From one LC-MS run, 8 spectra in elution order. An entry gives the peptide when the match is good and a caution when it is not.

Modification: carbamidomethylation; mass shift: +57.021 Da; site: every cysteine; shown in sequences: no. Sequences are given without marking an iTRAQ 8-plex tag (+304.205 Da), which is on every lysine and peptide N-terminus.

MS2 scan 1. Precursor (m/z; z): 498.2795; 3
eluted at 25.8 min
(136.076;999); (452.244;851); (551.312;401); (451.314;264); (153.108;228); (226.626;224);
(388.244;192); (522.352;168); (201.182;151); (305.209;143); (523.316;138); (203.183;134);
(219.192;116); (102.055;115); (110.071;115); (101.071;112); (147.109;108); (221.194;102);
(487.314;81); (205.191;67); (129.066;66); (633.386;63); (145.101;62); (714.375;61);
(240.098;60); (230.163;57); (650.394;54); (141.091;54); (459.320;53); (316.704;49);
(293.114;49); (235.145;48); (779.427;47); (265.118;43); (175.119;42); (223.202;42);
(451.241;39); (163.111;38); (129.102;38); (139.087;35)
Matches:
1. M(+15.99)VYEQAK	99%
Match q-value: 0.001
Neutral mass: 1491.817 Da
Residues the ladder does not order: E4-Q5
Interpreted peaks: 101.07 is imm. Q, 102.06 is imm. E, 136.08 is imm. Y, 305.21 is cleaved tag, 451.31 is y(1), 452.24 is b(1), 487.31 is b(2)-CH4SO, 522.35 is y(2), 523.32 is a(2), 551.31 is b(2), 633.39 is y(3)-NH3, 714.38 is b(3)

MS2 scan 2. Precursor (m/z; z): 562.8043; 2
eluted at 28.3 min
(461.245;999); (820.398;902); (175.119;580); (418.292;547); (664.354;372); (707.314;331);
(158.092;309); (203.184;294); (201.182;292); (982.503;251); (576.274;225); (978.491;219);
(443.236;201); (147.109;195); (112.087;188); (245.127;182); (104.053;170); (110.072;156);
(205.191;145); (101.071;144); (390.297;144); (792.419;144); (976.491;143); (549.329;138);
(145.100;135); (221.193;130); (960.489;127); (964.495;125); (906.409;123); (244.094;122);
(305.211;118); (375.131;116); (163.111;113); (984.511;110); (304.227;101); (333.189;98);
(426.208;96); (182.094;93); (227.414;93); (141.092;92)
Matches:
1. LMDQASR	95%
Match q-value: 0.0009
Neutral mass: 1123.594 Da
Residues the ladder does not order: A5-S6
Interpreted peaks: 101.07 is imm. Q, 104.05 is imm. M, 112.09 is imm. R-NH3, 158.09 is y(1)-NH3, 175.12 is y(1), 244.09 is int(DQ), 245.13 is y(2)-NH3, 305.21 is cleaved tag, 333.19 is y(3), 375.13 is int(MDQ), 390.30 is a(1), 418.29 is b(1), 443.24 is y(4)-H2O, 461.25 is y(4), 549.33 is b(2), 576.27 is y(5), 664.35 is b(3), 707.31 is y(6), 792.42 is b(4)

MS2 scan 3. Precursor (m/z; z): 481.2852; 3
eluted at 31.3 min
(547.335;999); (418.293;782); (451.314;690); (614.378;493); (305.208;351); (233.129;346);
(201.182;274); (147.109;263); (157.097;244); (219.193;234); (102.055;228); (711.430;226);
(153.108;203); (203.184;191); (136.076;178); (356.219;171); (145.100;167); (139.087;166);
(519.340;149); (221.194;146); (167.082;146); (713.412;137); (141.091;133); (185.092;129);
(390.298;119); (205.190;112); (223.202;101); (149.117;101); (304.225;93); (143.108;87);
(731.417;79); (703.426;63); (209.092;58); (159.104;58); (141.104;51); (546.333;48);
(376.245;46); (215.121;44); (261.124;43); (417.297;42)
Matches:
1. IEPSPYK	98%
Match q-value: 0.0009
Neutral mass: 1440.834 Da
Residues the ladder does not order: P3-S4
Interpreted peaks: 102.06 is imm. E, 136.08 is imm. Y, 157.10 is int(PS-CO), 167.08 is int(PS-H2O), 185.09 is int(PS), 233.13 is int(PY-CO), 261.12 is int(PY), 305.21 is cleaved tag, 356.22 is y(3) 2+, 390.30 is a(1), 418.29 is b(1), 451.31 is y(1), 519.34 is a(2), 547.34 is b(2), 614.38 is y(2), 703.43 is a(4), 711.43 is y(3), 713.41 is b(4)-H2O, 731.42 is b(4)

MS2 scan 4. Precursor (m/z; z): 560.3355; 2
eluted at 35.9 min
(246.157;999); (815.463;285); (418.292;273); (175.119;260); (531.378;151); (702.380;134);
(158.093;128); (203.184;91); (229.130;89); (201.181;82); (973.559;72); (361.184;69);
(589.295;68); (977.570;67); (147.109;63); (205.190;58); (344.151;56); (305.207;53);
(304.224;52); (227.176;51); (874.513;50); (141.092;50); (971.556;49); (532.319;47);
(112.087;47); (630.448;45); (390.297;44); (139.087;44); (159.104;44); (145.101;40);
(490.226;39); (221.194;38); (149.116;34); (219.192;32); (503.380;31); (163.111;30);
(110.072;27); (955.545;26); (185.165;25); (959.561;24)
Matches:
1. LLVEDAR	99%
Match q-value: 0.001
Neutral mass: 1118.656 Da
Residues the ladder does not order: none
Interpreted peaks: 112.09 is imm. R-NH3, 158.09 is y(1)-NH3, 175.12 is y(1), 229.13 is y(2)-NH3, 246.16 is y(2), 361.18 is y(3), 418.29 is b(1), 490.23 is y(4), 531.38 is b(2), 589.30 is y(5), 630.45 is b(3), 702.38 is y(6), 874.51 is b(5)

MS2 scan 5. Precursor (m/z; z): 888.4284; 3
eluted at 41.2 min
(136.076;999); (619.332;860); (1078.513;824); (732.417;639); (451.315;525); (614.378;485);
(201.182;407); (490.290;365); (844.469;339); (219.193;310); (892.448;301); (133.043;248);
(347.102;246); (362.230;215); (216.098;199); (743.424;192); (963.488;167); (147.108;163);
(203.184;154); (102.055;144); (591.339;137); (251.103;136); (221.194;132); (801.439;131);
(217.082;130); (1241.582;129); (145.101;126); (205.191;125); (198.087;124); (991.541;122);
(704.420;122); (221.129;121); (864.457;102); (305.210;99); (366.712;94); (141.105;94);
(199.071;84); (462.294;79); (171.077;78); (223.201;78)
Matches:
1. GQELCADYSENTFTEYK	99%
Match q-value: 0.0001
Neutral mass: 2662.263 Da
Residues the ladder does not order: S9-T12
Interpreted peaks: 102.06 is imm. E, 133.04 is imm. C(cam), 136.08 is imm. Y, 198.09 is int(NT-H2O), 199.07 is int(SE-H2O), 216.10 is int(NT), 217.08 is int(SE), 251.10 is int(YS), 305.21 is cleaved tag, 347.10 is int(CAD), 362.23 is b(1), 451.32 is y(1), 462.29 is a(2), 490.29 is b(2), 591.34 is a(3), 614.38 is y(2), 619.33 is b(3), 704.42 is a(4), 732.42 is b(4), 743.42 is y(3), 844.47 is y(4), 864.46 is a(5), 892.45 is b(5), 963.49 is b(6), 991.54 is y(5), 1078.51 is b(7), 1241.58 is b(8)

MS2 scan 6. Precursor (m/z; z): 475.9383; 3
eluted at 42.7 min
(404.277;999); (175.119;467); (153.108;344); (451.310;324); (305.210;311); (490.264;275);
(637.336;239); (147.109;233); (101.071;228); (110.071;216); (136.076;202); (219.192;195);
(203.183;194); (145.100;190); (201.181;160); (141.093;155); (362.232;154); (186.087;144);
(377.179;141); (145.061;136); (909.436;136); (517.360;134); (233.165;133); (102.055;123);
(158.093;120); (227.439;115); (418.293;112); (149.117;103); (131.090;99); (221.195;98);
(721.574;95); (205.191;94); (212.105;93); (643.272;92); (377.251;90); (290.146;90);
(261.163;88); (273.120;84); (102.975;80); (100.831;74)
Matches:
1. VISGQFLSDR	99%
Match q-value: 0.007
Neutral mass: 1424.793 Da
Residues the ladder does not order: S3-Q5
Interpreted peaks: 101.07 is imm. Q, 158.09 is y(1)-NH3, 175.12 is y(1), 273.12 is y(2)-NH3, 290.15 is y(2), 305.21 is cleaved tag, 377.18 is y(3), 404.28 is b(1), 490.26 is y(4), 517.36 is b(2), 637.34 is y(5), 909.44 is y(8)

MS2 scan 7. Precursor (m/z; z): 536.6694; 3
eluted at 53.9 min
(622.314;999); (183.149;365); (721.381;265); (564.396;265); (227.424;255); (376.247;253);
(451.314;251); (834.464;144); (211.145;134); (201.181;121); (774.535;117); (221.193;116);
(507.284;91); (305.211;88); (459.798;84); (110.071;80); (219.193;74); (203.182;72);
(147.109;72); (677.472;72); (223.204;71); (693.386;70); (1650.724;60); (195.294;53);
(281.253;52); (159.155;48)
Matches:
1. AMDVLPILK	99%
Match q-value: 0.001
Neutral mass: 1606.986 Da
Residues the ladder does not order: none
Interpreted peaks: 183.15 is int(LP-CO), 211.15 is int(LP), 305.21 is cleaved tag, 376.25 is b(1), 451.31 is y(1), 507.28 is b(2), 564.40 is y(2), 622.31 is b(3), 677.47 is y(3), 693.39 is a(4), 721.38 is b(4), 774.54 is y(4), 834.46 is b(5)

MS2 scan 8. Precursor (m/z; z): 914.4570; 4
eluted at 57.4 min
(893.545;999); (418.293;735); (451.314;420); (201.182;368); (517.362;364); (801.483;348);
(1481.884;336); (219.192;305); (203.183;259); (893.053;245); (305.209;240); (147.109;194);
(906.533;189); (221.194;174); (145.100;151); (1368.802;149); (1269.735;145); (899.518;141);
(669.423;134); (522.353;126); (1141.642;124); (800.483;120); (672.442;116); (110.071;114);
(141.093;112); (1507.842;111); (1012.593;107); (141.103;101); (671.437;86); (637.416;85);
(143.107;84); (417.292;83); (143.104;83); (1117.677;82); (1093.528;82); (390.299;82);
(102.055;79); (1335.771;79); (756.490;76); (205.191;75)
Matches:
1. TNISDEESEQATEMLVHNAQNLMQSVK	60%
Neutral mass: 3653.799 Da
Interpreted peaks: 102.06 is imm. E, 110.07 is imm. H, 451.31 is y(1), 637.42 is y(3), 1093.53 is b(7)

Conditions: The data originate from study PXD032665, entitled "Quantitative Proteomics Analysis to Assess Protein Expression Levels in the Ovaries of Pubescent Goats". The sample analysed here came from Capra hircus. The sample: strain: Anhui white goat; material: ovary; itraq mix: prepubertal and pubertal ovaries. Proteolytic enzyme: trypsin. The peptides were measured on Q Exactive HF.